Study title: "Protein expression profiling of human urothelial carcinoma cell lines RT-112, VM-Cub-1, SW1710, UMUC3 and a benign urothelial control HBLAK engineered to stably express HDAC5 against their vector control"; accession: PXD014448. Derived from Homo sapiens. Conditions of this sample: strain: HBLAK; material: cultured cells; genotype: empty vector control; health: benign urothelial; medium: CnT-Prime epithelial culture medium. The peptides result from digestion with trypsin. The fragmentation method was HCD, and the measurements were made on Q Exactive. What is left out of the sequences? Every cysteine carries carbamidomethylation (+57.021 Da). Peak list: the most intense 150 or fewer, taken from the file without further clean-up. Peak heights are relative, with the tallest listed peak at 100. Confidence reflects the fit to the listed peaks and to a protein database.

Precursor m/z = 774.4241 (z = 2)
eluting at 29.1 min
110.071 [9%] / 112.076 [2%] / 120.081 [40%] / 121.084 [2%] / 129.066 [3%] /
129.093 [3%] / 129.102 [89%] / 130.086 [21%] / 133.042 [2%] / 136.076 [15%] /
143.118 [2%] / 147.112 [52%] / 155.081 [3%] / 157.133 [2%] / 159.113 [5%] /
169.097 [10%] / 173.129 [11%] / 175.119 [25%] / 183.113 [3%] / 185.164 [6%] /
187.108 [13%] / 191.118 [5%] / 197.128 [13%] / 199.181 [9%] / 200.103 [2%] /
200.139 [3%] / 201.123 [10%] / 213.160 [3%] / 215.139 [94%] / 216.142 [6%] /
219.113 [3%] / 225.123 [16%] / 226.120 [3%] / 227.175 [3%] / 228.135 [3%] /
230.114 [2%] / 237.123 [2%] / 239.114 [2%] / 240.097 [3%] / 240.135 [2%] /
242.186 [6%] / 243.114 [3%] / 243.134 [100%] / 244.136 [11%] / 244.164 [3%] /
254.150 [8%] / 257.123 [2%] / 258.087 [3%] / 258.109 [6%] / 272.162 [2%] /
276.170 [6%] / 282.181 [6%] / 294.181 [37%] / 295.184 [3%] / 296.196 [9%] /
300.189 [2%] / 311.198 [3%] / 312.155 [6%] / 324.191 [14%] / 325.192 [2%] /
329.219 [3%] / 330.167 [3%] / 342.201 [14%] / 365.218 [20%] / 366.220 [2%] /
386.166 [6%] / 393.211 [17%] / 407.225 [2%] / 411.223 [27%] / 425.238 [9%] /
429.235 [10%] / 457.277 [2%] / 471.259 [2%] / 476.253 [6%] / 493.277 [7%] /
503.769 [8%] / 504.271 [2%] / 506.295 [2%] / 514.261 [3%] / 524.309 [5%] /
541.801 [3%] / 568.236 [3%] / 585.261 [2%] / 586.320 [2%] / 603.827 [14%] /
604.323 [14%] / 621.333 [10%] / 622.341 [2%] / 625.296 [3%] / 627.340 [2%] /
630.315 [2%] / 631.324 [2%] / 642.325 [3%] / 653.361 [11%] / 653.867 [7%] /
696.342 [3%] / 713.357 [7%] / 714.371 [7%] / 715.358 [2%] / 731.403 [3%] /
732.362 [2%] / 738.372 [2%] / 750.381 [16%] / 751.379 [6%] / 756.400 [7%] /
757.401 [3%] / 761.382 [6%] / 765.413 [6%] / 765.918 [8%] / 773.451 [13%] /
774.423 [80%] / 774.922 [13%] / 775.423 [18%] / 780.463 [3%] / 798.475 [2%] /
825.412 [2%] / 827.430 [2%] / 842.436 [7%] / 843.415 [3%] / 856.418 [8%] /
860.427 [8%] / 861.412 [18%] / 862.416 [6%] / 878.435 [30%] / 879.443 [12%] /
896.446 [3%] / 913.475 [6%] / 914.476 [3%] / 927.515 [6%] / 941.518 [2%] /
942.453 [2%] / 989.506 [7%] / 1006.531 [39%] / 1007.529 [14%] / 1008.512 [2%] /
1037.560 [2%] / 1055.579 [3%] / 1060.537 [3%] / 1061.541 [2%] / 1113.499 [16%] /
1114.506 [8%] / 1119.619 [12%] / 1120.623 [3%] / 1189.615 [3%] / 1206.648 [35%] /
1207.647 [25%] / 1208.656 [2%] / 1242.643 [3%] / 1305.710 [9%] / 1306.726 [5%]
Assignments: 120.08 Imm-F, 121.08 Imm-F iso1, 129.10 y1-H2O, 130.09 y1-NH3, 147.11 y1, 159.11 internal VS-CO, 169.10 internal VS-H2O, 173.13 internal SL-CO, 183.11 internal SL-H2O, 185.16 internal LV-CO, 187.11 internal VS, 191.12 internal AF-CO, 200.10 internal QA, 201.12 internal SL, 213.16 internal LV, 215.14 a2, 216.14 a2 iso1, 219.11 internal AF, 225.12 b2-H2O, 230.11 internal QE-CO, 240.10 internal QE-H2O, 242.19 internal LK, 243.13 b2, 244.14 b2 iso1, 257.12 internal QQ, 258.11 internal QE, 276.17 y2-H2O, 282.18 internal LVS-H2O, 294.18 y2, 295.18 y2 iso1, 300.19 internal LVS, 324.19 b3-H2O, 325.19 b3-H2O iso1, 329.22 internal SLK, 342.20 b3, 365.22 y3, 366.22 y3 iso1, 386.17 internal QEQ, 411.22 b4-H2O, 429.24 b4, 457.28 internal SLKQ, 476.25 y4-NH3, 493.28 y4, 503.77 y8^2, 504.27 y8^2 iso1, 514.26 internal KQEQ, 524.31 b5-H2O, 603.83 y10^2, 621.33 y5, 622.34 y5 iso1, 653.36 y11^2, 653.87 y11^2 iso1, 732.36 y6-H2O, 750.38 y6, 751.38 y6 iso1, 765.41 p-H2O^2, 765.92 p-NH3^2, 774.42 p^2, 774.92 p^2 iso1, 775.42 p^2 iso2, 780.46 b7-H2O, 798.48 b7, 860.43 y7-H2O, 861.41 y7-NH3, 862.42 y7-NH3 iso1, 878.44 y7, 879.44 y7 iso1, 927.52 b8, 989.51 y8-NH3, 1006.53 y8, 1007.53 y8 iso1, 1037.56 b9-H2O, 1055.58 b9, 1119.62 y9, 1120.62 y9 iso1, 1189.62 y10-NH3, 1206.65 y10, 1207.65 y10 iso1, 1208.66 y10 iso2, 1305.71 y11
Best hit: ELVSLKQEQQAFK [99%]
Modifications: none
Formula: C69H114N18O22
Explained intensity: 77%
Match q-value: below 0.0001
Source protein: Cytoskeleton-associated protein 4 (CKAP4, Q07065)
Position in protein: 327-339
Organism: Homo sapiens
Observed mass: 1546.834 Da
Stretches of unproven order: E1-L2